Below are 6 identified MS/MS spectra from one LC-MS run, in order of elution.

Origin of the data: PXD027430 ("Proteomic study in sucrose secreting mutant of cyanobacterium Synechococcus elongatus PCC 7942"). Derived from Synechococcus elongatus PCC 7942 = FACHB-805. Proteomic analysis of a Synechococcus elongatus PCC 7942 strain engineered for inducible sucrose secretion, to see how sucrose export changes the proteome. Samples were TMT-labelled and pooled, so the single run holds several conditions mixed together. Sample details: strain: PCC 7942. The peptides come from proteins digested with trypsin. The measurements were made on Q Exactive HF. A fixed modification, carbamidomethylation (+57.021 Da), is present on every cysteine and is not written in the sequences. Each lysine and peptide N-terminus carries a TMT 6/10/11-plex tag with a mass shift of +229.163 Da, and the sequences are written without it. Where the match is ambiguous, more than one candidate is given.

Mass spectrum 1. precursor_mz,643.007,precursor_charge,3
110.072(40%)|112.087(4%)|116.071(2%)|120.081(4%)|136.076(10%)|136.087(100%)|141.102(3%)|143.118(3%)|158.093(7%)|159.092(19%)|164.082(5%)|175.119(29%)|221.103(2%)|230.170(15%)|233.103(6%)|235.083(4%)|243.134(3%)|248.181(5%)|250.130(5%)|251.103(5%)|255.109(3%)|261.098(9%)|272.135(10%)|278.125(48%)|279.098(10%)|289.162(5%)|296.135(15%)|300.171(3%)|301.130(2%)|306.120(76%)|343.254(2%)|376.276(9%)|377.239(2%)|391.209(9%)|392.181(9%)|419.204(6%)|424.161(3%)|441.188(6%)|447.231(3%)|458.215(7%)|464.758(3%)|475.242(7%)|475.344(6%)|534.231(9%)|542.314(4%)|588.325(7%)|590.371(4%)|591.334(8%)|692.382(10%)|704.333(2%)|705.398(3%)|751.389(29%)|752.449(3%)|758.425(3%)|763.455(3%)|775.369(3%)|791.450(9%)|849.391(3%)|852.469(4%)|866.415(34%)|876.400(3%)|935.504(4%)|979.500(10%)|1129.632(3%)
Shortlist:
1) FVDTVHM[Oxidation]FDDVK, probable
Observed mass: 1925.999 Da; Order not fixed by the main ion series: V2-D3
Matched peaks: 110.072 (Imm-H) | 120.081 (Imm-F) | 230.170 (cleaved tag) | 376.276 (y(1)) | 377.239 (b(1)) | 464.758 (b(6)++) | 475.344 (y(2)) | 590.371 (y(3)) | 591.334 (b(3)) | 692.382 (b(4)) | 705.398 (y(4)) | 763.455 (a(5)) | 791.450 (b(5)) | 852.469 (y(5)) | 935.504 (y(6)-CH4SO)

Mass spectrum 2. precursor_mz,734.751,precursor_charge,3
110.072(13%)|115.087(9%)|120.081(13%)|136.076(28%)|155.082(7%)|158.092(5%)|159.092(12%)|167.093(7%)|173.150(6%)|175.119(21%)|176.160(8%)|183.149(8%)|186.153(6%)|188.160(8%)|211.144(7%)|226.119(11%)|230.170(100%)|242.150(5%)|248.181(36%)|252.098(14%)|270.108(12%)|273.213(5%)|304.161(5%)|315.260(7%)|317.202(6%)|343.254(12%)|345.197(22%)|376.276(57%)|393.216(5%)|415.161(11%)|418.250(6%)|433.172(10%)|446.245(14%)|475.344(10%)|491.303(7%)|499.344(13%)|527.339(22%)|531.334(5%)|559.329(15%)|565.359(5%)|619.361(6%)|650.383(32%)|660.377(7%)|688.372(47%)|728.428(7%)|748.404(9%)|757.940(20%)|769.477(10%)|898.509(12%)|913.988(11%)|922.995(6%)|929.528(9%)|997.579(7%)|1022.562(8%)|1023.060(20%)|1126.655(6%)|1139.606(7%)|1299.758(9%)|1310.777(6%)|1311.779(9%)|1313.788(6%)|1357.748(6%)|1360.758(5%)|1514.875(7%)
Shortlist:
1) DTLEPLVTSLREQDK, confident
Observed mass: 2201.231 Da; Order not fixed by the main ion series: P5-L6, T8-R11
Matched peaks: 230.170 (cleaved tag) | 317.202 (a(1)) | 345.197 (b(1)) | 376.276 (y(1)) | 418.250 (a(2)) | 446.245 (b(2)) | 491.303 (y(2)) | 531.334 (a(3)) | 559.329 (b(3)) | 619.361 (y(3)) | 660.377 (a(4)) | 688.372 (b(4)) | 748.404 (y(4)) | 757.940 (y(11)++) | 898.509 (b(6)) | 913.988 (b(14)++) | 929.528 (y(14)++) | 997.579 (b(7)) | 1514.875 (y(11))

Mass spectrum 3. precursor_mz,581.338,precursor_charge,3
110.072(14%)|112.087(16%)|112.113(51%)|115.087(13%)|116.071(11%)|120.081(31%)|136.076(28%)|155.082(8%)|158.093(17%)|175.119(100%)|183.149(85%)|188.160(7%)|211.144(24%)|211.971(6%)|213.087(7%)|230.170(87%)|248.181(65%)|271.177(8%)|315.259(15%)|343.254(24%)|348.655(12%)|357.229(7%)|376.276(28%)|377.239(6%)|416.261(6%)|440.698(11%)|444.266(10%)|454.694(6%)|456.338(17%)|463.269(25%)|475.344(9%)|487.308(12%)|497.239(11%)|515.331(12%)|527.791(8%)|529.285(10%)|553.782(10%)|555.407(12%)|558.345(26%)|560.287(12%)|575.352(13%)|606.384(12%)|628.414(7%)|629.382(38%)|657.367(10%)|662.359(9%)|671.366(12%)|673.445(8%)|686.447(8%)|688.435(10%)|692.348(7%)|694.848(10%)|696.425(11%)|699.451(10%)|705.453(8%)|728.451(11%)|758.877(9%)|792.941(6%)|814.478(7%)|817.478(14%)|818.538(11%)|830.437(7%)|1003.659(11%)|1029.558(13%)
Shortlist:
1) TGVAAVEADAIVLQR, confident
Observed mass: 1740.992 Da; Order not fixed by the main ion series: T1-V3, E7-A8, L13-Q14
Matched peaks: 112.087 (Imm-R-NH3) | 158.093 (y(1)-NH3) | 175.119 (y(1)) | 230.170 (cleaved tag) | 416.261 (y(3)) | 487.308 (b(3)) | 515.331 (y(4)) | 558.345 (b(4)) | 628.414 (y(5)) | 629.382 (b(5)) | 699.451 (y(6)) | 728.451 (b(6)) | 814.478 (y(7))

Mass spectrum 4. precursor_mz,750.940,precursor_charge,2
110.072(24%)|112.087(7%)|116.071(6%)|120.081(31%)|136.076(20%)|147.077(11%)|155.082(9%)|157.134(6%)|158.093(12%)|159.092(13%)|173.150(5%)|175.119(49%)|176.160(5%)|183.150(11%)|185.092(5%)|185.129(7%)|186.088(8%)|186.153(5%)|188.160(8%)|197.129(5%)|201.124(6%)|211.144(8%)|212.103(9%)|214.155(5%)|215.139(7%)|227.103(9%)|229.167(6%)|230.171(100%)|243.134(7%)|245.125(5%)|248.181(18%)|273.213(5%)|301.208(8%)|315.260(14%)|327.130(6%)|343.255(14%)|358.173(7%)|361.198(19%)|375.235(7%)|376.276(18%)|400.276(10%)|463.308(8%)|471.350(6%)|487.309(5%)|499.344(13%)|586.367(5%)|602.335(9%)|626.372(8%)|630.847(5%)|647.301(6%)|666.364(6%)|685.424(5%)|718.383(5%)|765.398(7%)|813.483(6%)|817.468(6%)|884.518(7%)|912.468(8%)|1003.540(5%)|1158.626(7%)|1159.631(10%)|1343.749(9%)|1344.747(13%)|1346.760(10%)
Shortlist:
1) IGVWQALELSR, confident
Observed mass: 1499.865 Da; Order not fixed by the main ion series: L7-E8, L9-S10
Matched peaks: 112.087 (Imm-R-NH3) | 158.093 (y(1)-NH3) | 159.092 (Imm-W) | 175.119 (y(1)) | 230.171 (cleaved tag) | 245.125 (y(2)-NH3) | 315.260 (a(1)) | 343.255 (b(1)) | 375.235 (y(3)) | 400.276 (b(2)) | 471.350 (a(3)) | 499.344 (b(3)) | 685.424 (b(4)) | 813.483 (b(5)) | 884.518 (b(6)) | 1158.626 (y(10))

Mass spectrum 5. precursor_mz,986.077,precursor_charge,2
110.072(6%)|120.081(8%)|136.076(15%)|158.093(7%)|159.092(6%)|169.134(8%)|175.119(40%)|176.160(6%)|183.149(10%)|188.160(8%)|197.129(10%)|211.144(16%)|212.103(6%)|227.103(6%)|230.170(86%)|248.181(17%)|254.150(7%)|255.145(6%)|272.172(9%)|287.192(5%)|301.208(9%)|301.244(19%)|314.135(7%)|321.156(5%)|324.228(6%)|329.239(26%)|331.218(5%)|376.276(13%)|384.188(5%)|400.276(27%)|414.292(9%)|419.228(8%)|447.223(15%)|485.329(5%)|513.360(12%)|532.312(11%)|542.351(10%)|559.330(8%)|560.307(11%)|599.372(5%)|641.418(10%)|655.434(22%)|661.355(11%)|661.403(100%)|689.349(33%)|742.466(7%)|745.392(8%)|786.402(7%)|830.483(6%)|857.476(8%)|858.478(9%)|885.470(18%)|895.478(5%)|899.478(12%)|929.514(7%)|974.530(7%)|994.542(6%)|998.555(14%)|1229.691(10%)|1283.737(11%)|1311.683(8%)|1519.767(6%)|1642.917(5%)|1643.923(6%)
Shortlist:
1) VAIQTPVYALALTPER, probable
Observed mass: 1970.139 Da; Order not fixed by the main ion series: P6-E15
Matched peaks: 136.076 (Imm-Y) | 158.093 (y(1)-NH3) | 175.119 (y(1)) | 230.170 (cleaved tag) | 301.244 (a(1)) | 329.239 (b(1)) | 384.188 (y(3)-NH3) | 400.276 (b(2)) | 419.228 (int YALA) | 513.360 (b(3)) | 641.418 (b(4)) | 742.466 (b(5)) | 1229.691 (y(11)) | 1642.917 (y(15)) | 1643.923 (y(15) 13C)
Probably mixed in: GCLEPVIPTDPLIYR [z=2] - 447.223 (b(2)) | 560.307 (b(3)) | 661.403 (y(5)) | 689.349 (b(4)) | 786.402 (b(5)) | 885.470 (b(6)) | 974.530 (y(8)) | 998.555 (b(7)) | 1283.737 (y(11)) | 1311.683 (b(10))

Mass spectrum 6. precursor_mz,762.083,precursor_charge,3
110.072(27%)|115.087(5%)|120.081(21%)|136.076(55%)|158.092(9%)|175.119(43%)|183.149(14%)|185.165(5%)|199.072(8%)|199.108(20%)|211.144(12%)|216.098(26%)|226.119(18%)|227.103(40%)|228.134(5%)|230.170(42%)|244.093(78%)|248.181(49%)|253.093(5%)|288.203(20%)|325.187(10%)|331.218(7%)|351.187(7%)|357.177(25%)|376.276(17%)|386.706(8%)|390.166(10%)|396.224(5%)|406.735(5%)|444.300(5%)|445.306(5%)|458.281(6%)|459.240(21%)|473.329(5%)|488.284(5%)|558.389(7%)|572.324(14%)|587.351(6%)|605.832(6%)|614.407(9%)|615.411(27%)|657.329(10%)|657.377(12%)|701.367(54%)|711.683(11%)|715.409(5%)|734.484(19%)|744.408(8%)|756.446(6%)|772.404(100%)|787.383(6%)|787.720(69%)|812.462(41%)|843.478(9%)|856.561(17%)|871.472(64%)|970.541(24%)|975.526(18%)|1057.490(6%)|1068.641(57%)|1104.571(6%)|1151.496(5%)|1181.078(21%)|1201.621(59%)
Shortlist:
1) NDLEAVVLPEYPQVAELR, confident
Observed mass: 2283.227 Da; Order not fixed by the main ion series: N1-D2, A15-E16
Matched peaks: 136.076 (Imm-Y) | 158.092 (y(1)-NH3) | 175.119 (y(1)) | 183.149 (int LP-CO) | 199.108 (int PE-CO) | 211.144 (int LP) | 226.119 (int PQ) | 227.103 (int PE) | 228.134 (int QV) | 230.170 (cleaved tag) | 288.203 (y(2)) | 325.187 (int PQV) | 390.166 (int PEY) | 396.224 (int PQVA) | 406.735 (y(7)++) | 459.240 (b(2)) | 488.284 (y(4)) | 572.324 (b(3)) | 587.351 (y(5)) | 701.367 (b(4)) | 715.409 (y(6)) | 744.408 (a(5)) | 772.404 (b(5)) | 812.462 (y(7)) | 843.478 (a(6)) | 871.472 (b(6)) | 970.541 (b(7)) | 975.526 (y(8)) | 1104.571 (y(9)) | 1201.621 (y(10))